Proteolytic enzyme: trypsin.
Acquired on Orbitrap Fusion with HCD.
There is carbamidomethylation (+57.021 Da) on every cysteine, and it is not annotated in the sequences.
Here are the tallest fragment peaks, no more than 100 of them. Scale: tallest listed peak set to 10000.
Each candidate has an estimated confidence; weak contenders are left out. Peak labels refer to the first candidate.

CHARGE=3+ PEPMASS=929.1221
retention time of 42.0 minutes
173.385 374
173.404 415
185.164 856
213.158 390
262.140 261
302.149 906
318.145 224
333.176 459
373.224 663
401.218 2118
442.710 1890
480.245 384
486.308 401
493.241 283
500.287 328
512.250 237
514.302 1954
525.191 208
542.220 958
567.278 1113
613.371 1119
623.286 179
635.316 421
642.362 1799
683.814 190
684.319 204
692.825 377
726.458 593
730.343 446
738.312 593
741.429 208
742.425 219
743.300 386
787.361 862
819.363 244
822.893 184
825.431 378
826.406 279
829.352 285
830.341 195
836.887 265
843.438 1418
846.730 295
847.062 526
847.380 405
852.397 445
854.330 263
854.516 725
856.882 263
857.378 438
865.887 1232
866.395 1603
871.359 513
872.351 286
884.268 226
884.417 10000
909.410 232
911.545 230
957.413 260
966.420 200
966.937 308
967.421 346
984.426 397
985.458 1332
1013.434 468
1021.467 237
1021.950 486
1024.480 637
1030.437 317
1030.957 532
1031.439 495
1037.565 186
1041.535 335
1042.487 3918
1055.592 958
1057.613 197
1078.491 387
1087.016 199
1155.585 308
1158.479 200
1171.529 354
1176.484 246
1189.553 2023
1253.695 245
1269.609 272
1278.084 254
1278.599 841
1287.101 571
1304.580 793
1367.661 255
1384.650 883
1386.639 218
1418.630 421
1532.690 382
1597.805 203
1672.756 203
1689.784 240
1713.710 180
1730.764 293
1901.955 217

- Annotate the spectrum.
  262.140 → y2
333.176 → y3
480.245 → y4
567.278 → y5
730.343 → y6
787.361 → y7
884.417 → y8
442.710 → y8^2
985.458 → y9
493.241 → y9^2
1042.487 → y10
1189.553 → y11
1304.580 → y12
1418.630 → y13
1730.764 → y16
865.887 → y16^2
909.410 → y17^2
966.420 → y19^2
1287.101 → y25^2
213.158 → b2
514.302 → b5
613.371 → b6
726.458 → b7
854.516 → b8
911.545 → b9
1055.592 → b11
1253.695 → b13
1901.955 → b19
866.395 → y8-18
1024.480 → y10-18
1171.529 → y11-18
856.882 → y16-18^2
857.378 → y16-17^2
957.413 → y19-18^2
1021.950 → y20-17^2
1078.491 → y21-17^2
1278.084 → y25-18^2
1278.599 → y25-17^2
1037.565 → b11-18
185.164 → a2
486.308 → a5
302.149 → internal PGF
318.145 → internal PGY
401.218 → internal PGFV
542.220 → internal PTNND
623.286 → internal PGYSFA
642.362 → internal PGFVIQ

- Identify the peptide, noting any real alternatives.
  - VIPGFVIQGGSPTNNDFGTPGYSFADK (99%)

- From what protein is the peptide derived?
  Peptidyl-prolyl cis-trans isomerase (cypB, A0A0D8FTG1), residues 151 to 177.

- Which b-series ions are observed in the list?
  b2, b5, b6, b7, b8, b9, b11, b13 and b19.

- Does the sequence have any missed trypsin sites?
  Zero missed sites.